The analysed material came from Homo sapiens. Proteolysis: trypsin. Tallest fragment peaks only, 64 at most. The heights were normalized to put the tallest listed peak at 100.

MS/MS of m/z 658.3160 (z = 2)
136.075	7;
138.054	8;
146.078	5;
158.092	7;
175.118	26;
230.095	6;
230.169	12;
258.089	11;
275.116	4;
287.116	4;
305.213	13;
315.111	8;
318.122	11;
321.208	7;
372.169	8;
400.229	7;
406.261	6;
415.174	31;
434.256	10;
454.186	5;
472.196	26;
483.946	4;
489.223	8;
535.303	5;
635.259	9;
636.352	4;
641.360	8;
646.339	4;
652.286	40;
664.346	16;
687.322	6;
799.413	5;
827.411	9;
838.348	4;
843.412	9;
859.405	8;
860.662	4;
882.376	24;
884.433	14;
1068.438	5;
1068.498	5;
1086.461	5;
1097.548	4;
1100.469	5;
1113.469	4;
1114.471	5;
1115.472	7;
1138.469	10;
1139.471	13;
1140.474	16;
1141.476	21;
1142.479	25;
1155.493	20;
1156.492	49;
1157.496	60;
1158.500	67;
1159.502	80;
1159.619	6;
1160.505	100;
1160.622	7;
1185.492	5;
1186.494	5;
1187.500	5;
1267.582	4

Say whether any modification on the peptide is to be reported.
Yes, it is modified: a TMTpro tag on the N-terminus and carbamidomethylation on C7.

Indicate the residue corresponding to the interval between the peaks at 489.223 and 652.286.
The interval measures 163.063 and matches tyrosine (Y), residue mass 163.063.

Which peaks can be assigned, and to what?
652.286 → y5+
415.174 → y3-NH3+
472.196 → y4-NH3+
175.118 → y1+
882.376 → y7+
664.346 → b3+
884.433 → b5+
305.213 → whole tag
318.122 → y2-NH3+
434.256 → b1+
635.259 → y5-NH3+
827.411 → b4+
315.111 → internal-GPC[+57.0215]
489.223 → y4+
136.075 → immonium Y
158.092 → y1-NH3+
406.261 → a1+
799.413 → a4+
535.303 → b2+
646.339 → b3-H2O+
636.352 → a3+

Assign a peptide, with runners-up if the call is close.
[+304.2071]-ETEYGPC[+57.0215]R - 0.99

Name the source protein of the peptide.
Insulin-like growth factor-binding protein 3 (IGFBP3, P17936), residues 207 to 214.

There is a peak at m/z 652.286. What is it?
m/z 652.286 corresponds to y5+, i.e. the last 5 residues (YGPCR), charge 1+.

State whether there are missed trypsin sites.
None were missed.